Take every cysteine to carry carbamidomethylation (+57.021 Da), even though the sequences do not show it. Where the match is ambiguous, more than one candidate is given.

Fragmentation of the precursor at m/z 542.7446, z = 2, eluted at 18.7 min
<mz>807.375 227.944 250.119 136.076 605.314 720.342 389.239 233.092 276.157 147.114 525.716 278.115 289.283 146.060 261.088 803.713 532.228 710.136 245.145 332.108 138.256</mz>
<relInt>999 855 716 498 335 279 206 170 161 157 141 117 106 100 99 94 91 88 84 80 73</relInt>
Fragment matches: 147.11 y1; 276.16 y2; 389.24 y3; 605.31 y5; 720.34 y6; 807.38 y7; 278.12 b2; 261.09 b2-NH3; 250.12 a2; 332.11 internal DSE; 136.08 immonium Y
Suggested sequence: NYSDSELEK, 99%
Formula: C45H69N11O20
Neutral mass: 1083.475 Da
Residues the ladder does not order: N1-Y2, S5-E6

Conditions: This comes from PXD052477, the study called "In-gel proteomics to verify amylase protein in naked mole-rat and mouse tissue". The study's record names Mus musculus and Heterocephalus glaber. Sample details: extract: in-gel tryptic digest. Digestion was done with trypsin. Spectra from Orbitrap Exploris 480, fragmentation method HCD.